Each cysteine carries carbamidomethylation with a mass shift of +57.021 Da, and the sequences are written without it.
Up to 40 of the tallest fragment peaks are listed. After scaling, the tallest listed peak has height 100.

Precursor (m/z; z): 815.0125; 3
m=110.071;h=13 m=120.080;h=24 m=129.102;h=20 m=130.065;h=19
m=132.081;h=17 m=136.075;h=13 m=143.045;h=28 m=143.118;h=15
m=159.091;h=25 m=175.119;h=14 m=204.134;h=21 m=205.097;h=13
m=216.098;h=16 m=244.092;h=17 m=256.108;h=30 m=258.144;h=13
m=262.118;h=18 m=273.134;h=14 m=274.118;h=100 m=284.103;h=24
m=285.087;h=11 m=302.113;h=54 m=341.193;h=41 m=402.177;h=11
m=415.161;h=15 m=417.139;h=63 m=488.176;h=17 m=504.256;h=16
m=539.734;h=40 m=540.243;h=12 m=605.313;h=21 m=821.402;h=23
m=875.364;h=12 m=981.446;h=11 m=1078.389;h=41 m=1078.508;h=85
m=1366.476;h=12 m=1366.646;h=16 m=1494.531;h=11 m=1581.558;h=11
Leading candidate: N(deam)WDAGFGLSGASSNPCSETYHGK
Confidence in the match: probable
Chemical formula: C104H147N29O38S | Mass error: -1.1 ppm | Backbone bonds with an ion: 7 of 22 | Source protein: Carboxypeptidase A1 (CPA1, P15085) | Protein's organism: Homo sapiens | Stretches of unproven order: N1-W2, G5-N14, P15-T19, G22-K23
What each peak is: 204.134: y2, 341.193: y3, 504.256: y4, 539.734: y9^2, 302.113: b2, 417.139: b3, 488.176: b4, 129.102: y1-H2O, 284.103: b2-H2O, 285.087: b2-NH3, 274.118: a2, 205.097: internal GF, 216.098: internal SGA, 244.092: internal DAG, 258.144: internal GLS, 262.118: internal GFG, 402.177: internal TYH, 110.071: immonium H, 120.080: immonium F, 136.075: immonium Y, 159.091: immonium W

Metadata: The sample was sourced from Homo sapiens. Conditions of this sample: clinical group: histologically normal; time: adult; material: pancreas; extract: SDS-PAGE gel protein fractionation; method: gel fractionation, LTQ Orbitrap Elite; fraction: 16. Digestion: trypsin. The technique used to fragment the peptides was HCD.